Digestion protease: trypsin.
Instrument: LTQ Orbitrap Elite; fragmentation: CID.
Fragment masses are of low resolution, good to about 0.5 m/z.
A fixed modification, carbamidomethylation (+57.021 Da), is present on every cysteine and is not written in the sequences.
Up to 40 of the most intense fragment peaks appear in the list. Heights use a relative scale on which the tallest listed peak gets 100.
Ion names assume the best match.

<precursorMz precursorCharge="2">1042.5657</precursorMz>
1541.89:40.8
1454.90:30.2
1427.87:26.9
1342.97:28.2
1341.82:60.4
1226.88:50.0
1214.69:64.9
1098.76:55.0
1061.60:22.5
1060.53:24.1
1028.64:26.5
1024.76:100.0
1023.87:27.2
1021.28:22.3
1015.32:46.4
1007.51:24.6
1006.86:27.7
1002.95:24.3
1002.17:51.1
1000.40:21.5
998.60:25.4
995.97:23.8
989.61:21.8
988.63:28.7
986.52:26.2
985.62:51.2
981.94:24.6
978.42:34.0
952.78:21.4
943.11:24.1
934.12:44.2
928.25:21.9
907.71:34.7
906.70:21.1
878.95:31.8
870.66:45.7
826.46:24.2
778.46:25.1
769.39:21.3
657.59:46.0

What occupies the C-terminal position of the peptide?
K (lysine).

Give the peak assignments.
  657.59 y6
  870.66 y8 +NV
  985.62 y9 +D
  1098.76 y10 +L
  1226.88 y11 +K
  1341.82 y12 +D
  1454.90 y13 +I
  1541.89 y14 +S
  878.95 y16++ +VD
  943.11 y17++ +E
  1214.69 b11
  1427.87 b13 +NV
  1342.97 y12 13C

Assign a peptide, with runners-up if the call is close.
AQEVDSIDKLDNVIQIVGK
Posterior probability: 99%

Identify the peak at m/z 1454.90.
Ion: y13. m/z: 1454.90. Corresponds to the last 13 residues (IDKLDNVIQIVGK), charge 1+.

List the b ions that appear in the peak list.
b11 and b13.

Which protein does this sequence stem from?
Cell envelope-related function transcriptional attenuator common domain-containing protein (ywtF, A0A380DPA3), residues 232 to 250 (shared; other genes: 7).